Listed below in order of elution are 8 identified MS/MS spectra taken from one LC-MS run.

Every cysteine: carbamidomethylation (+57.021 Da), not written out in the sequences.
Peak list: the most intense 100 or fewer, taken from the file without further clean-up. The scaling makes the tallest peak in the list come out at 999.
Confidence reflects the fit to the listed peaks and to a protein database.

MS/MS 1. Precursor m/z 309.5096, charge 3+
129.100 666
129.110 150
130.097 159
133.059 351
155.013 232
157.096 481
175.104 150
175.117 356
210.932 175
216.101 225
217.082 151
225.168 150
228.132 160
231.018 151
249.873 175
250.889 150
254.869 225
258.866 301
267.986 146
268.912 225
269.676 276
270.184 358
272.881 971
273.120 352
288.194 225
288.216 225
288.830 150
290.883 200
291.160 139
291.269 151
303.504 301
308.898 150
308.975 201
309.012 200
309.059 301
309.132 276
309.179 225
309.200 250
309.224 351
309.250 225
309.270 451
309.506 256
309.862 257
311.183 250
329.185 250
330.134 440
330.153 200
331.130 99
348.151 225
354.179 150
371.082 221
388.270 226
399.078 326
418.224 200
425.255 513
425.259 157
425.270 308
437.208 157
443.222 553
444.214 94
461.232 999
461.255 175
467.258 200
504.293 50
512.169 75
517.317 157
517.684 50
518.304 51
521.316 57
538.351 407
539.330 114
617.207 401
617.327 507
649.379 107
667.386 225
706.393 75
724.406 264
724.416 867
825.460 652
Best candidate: TTGEIHLR (fairly high)
Monoisotopic mass: 925.4981 Da; Precursor error: +9.5 ppm; Share of listed intensity explained: 16%; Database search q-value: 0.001; Protein: Large ribosomal subunit protein bL32 (rpmF, Q4ZVY0)
Assignments: 175.117 [y1], 425.259 [y3], 538.351 [y4], 269.676 [y4++], 667.386 [y5], 724.406 [y6], 825.460 [y7], 521.316 [y4-NH3], 649.379 [y5-H2O], 706.393 [y6-H2O], 175.104 [a2], 303.504 [p-H2O+++], 309.506 [p+++]

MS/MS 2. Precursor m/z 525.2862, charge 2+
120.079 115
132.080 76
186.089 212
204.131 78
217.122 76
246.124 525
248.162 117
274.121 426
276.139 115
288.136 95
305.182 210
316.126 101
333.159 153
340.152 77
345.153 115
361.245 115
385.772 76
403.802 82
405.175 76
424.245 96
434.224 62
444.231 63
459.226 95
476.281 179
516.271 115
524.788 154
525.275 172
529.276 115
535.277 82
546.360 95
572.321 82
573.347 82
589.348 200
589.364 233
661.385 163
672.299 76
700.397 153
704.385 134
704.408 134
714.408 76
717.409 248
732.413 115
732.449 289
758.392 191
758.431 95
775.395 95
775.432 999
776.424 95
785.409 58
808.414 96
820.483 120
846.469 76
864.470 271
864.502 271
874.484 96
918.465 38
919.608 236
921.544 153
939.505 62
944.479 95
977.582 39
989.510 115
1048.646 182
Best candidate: ANFQEVLTK (high)
Monoisotopic mass: 1048.5553 Da; Precursor error: +2.4 ppm; Share of listed intensity explained: 22%; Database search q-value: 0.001
Assignments: 248.162 [y2], 361.245 [y3], 589.348 [y5], 717.409 [y6], 864.470 [y7], 186.089 [b2], 333.159 [b3], 572.321 [y5-NH3], 700.397 [y6-NH3], 846.469 [y7-H2O], 316.126 [b3-NH3], 672.299 [b6-NH3], 516.271 [p-H2O++], 405.175 [FQE internal], 120.079 [imm(F)]

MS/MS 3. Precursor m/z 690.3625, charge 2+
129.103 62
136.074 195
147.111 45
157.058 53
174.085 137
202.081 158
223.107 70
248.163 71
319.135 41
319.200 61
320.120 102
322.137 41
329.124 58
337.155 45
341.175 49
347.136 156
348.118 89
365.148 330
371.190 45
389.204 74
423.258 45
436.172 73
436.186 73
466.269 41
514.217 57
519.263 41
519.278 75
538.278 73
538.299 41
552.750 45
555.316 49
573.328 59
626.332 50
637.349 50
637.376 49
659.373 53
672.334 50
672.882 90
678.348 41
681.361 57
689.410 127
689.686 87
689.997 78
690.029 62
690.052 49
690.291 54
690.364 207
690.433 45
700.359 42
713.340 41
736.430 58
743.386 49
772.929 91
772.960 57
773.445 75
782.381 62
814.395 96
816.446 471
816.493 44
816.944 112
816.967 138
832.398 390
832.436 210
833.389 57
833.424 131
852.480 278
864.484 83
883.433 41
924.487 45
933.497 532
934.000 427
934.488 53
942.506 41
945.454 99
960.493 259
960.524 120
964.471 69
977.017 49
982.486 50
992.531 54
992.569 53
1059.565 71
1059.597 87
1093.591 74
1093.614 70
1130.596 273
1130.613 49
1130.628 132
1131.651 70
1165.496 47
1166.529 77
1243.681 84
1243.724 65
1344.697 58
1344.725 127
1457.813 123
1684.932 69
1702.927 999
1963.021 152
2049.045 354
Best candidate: ASQTQQVVDYLK (fairly high)
Monoisotopic mass: 1378.7092 Da; Precursor error: +0.9 ppm; Share of listed intensity explained: 7%; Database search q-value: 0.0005
Assignments: 147.111 [y1], 423.258 [y3], 538.278 [y4], 637.349 [y5], 736.430 [y6], 864.484 [y7], 992.531 [y8], 1093.591 [y9], 538.299 [y9-H2O++], 681.361 [p-H2O++], 136.074 [imm(Y)]

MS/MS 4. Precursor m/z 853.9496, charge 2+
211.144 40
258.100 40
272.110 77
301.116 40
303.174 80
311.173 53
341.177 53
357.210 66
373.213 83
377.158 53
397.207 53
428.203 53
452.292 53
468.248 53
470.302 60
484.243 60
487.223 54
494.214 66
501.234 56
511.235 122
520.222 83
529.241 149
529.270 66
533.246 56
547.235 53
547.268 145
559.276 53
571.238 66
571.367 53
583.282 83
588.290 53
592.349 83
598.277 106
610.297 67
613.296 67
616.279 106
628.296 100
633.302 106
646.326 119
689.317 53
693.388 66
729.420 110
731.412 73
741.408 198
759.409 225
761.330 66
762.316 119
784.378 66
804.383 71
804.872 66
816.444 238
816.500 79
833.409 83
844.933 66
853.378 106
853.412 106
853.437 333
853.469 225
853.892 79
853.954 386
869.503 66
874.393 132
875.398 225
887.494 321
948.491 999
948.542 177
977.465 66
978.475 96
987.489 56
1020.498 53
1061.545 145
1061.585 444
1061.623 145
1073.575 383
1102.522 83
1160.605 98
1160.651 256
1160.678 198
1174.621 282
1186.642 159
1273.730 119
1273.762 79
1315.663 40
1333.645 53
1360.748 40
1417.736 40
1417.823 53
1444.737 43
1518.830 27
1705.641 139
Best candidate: GMTGSIVLPSATSATSVK (fairly high)
Monoisotopic mass: 1705.8920 Da; Precursor error: -4.3 ppm; Share of listed intensity explained: 33%; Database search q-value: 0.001; Protein: Basal-body rod modification protein FlgD (flgD, A0AAW4DTN1)
Assignments: 693.388 [y7], 948.491 [y10], 1061.585 [y11], 1160.651 [y12], 1273.730 [y13], 1360.748 [y14], 1518.830 [y16], 646.326 [b7], 759.409 [b8], 816.444 [y17-H2O++], 272.110 [b3-H2O], 529.241 [b6-H2O], 741.408 [b8-H2O], 731.412 [a8], 844.933 [p-H2O++], 853.954 [p++], 357.210 [GSIV internal]

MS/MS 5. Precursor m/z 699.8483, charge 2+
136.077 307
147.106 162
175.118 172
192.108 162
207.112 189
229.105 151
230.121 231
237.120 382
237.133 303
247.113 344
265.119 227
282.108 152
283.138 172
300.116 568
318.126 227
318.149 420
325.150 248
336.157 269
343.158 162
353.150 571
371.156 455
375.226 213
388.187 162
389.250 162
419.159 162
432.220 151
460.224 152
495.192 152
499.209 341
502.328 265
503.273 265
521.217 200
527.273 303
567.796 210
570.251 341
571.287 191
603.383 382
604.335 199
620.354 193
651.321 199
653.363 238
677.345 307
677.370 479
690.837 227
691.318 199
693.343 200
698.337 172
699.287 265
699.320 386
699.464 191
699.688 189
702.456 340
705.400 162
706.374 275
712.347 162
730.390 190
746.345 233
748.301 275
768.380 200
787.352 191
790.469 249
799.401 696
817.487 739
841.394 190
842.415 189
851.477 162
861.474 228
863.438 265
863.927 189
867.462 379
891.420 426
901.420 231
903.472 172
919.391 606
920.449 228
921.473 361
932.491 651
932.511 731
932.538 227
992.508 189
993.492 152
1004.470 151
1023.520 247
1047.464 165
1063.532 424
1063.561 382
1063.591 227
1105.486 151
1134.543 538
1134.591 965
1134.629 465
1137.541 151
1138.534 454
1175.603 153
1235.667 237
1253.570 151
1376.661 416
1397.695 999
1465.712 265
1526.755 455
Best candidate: YTAMDDVTLITR (high)
Monoisotopic mass: 1397.6861 Da; Precursor error: -2.9 ppm; Share of listed intensity explained: 22%; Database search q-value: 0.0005
Assignments: 175.118 [y1], 389.250 [y3], 502.328 [y4], 603.383 [y5], 702.456 [y6], 817.487 [y7], 932.511 [y8], 1063.532 [y9], 1134.591 [y10], 567.796 [y10++], 265.119 [b2], 336.157 [b3], 318.149 [b3-H2O], 237.120 [a2], 690.837 [p-H2O++], 419.159 [TAMD internal], 136.077 [imm(Y)]

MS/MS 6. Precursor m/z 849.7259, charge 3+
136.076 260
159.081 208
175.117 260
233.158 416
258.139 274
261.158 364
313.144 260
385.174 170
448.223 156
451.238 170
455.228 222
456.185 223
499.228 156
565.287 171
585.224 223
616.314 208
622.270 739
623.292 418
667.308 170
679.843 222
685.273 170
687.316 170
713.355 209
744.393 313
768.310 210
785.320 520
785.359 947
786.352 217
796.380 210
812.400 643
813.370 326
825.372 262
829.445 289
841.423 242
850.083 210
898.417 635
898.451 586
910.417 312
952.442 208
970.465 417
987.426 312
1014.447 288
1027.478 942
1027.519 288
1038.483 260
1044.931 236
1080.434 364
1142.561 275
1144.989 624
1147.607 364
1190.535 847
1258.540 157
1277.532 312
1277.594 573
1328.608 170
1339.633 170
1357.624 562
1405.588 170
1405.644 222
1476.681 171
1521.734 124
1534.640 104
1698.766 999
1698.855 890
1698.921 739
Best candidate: KPDDWAVTGTAQSYEIYGCMVR (fairly high)
Monoisotopic mass: 2546.1570 Da; Precursor error: -0.4 ppm; Share of listed intensity explained: 35%; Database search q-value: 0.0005
Assignments: 175.117 [y1], 622.270 [y5], 785.359 [y6], 898.417 [y7], 1027.478 [y8], 1190.535 [y9], 1405.644 [y11], 1476.681 [y12], 812.400 [b7], 970.465 [b9], 1142.561 [b11], 1357.624 [b13], 825.372 [b15++], 768.310 [y6-NH3], 448.223 [b8-H2O++], 952.442 [b9-H2O], 1339.633 [b13-H2O], 136.076 [imm(Y)]

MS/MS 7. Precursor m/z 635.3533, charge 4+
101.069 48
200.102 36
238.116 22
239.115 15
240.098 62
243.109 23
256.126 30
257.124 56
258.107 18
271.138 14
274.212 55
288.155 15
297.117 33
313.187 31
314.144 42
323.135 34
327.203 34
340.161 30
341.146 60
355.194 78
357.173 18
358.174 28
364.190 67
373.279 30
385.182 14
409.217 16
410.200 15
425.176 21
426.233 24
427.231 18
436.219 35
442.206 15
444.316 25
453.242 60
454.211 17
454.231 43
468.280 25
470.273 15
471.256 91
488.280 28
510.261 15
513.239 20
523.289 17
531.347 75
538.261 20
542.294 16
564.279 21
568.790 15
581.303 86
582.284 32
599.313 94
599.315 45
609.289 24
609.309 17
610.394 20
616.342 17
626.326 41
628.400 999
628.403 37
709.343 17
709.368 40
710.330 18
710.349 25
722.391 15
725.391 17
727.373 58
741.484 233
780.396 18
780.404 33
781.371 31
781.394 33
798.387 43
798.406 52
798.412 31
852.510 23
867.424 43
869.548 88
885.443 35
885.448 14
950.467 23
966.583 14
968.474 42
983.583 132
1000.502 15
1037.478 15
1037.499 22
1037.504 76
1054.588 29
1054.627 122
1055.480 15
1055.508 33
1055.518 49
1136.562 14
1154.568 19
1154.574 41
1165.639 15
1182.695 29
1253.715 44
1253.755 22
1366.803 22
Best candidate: QQTLQQASTSILAQANQLPSAVLK (fairly high)
Monoisotopic mass: 2537.3813 Da; Precursor error: +1.1 ppm; Share of listed intensity explained: 24%; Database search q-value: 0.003; Protein: Flagellin (Psyr_3466, Q4ZQS4)
Assignments: 257.124 [b2], 358.174 [b3], 471.256 [b4], 599.315 [b5], 727.373 [b6], 798.412 [b7], 885.443 [b8], 239.115 [b2-H2O], 240.098 [b2-NH3], 340.161 [b3-H2O], 341.146 [b3-NH3], 453.242 [b4-H2O], 454.231 [b4-NH3], 581.303 [b5-H2O], 582.284 [b5-NH3], 709.368 [b6-H2O], 710.349 [b6-NH3], 780.396 [b7-H2O], 968.474 [b9-H2O], 1055.508 [b10-H2O], 101.069 [a1], 271.138 [AQA internal], 313.187 [LAQ internal], 314.144 [QAN internal], 385.182 [AQAN internal], 426.233 [QLPS internal], 427.231 [ANQL internal], 442.206 [QANQ internal], 468.280 [PSAVL internal]

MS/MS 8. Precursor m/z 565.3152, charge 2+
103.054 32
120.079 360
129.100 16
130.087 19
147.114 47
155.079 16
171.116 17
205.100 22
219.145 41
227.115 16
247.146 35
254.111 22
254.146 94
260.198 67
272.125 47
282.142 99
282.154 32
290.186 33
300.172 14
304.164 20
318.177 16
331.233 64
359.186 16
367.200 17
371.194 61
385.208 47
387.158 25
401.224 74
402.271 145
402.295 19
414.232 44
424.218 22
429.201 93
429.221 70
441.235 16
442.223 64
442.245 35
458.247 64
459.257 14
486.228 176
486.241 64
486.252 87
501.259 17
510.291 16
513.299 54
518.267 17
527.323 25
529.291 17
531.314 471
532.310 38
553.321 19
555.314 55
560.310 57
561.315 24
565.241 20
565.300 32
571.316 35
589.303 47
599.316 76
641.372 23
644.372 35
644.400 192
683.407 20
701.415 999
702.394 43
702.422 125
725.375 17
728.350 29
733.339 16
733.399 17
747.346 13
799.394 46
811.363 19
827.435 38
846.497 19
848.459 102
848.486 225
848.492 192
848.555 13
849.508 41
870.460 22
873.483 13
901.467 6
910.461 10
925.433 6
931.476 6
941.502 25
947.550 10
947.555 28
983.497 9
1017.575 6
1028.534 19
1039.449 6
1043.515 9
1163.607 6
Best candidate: [Gln->pyro-Glu]-QAVFGIEAALK (high)
Monoisotopic mass: 1128.6179 Da; Precursor error: -1.8 ppm; Share of listed intensity explained: 64%; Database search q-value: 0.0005
Assignments: 147.114 [y1], 260.198 [y2], 331.233 [y3], 402.271 [y4], 531.314 [y5], 644.400 [y6], 701.415 [y7], 848.486 [y8], 947.555 [y9], 282.142 [b3], 429.221 [b4], 486.228 [b5], 599.316 [b6], 728.350 [b7], 799.394 [b8], 130.087 [y1-NH3], 513.299 [y5-H2O], 683.407 [y7-H2O], 155.079 [a2], 254.146 [a3], 247.146 [VF internal], 254.111 [EAA-H2O internal], 272.125 [EAA internal], 304.164 [VFG internal], 371.194 [GIEA internal], 385.208 [IEAA internal], 120.079 [imm(F)], 702.422 [y7 isotope]

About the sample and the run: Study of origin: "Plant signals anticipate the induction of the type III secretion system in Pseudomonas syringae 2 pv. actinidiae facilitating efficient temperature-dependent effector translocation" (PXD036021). Origin (species): Pseudomonas syringae. Secretome of Pseudomonas syringae pv. actinidiae biovar 3 was compared after 24 h in hrp-inducing minimal medium with or without kiwifruit or tomato leaf extract. The study asks how plant signals and temperature affect type III secretion and protein secretion. Recorded for this sample: material: culture supernatant (secretome); medium: hrp-inducing minimal medium (HIM). The protease used was trypsin. For these measurements the instrument was TripleTOF 5600.